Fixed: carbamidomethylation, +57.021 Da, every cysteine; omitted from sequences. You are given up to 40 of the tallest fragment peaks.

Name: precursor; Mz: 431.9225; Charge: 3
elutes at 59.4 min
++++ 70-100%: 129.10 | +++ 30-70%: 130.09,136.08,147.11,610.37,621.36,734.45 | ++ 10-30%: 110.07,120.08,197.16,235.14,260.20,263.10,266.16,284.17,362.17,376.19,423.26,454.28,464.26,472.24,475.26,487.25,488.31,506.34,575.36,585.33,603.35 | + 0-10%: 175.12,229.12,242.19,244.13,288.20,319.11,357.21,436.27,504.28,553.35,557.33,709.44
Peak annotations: y1 = 147.11, y2 = 284.17, y4 = 454.28, y5 = 553.35, y6 = 610.37, y7 = 709.44, b2 = 244.13, b4 = 472.24, b5 = 585.33, y1-18 = 129.10, y1-17 = 130.09, y2-18 = 266.16, y4-18 = 436.27, a5 = 557.33, internal KVE = 357.21, imm(H) = 110.07
Peptide matches: {"N(deam)KVEIVGVGLHK": 0.99}
Elemental formula: C58H100N16O17 | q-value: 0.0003 | From protein: UDP-3-O-acyl-N-acetylglucosamine deacetylase (lpxC, A0AAI8QG40) | Protein positions: 8-19 | Taxon: Helicobacter cinaedi | Order not fixed by the main ion series: N1-K2, V3-E4, G9-L10

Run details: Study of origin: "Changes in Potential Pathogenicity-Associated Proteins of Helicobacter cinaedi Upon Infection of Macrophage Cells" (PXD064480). Material from Helicobacter cinaedi CCUG 18818 = ATCC BAA-847 was analysed. Conditions of this sample: strain: ATCC BAA-847. Cleavage enzyme: trypsin. Instrument = Q Exactive HF.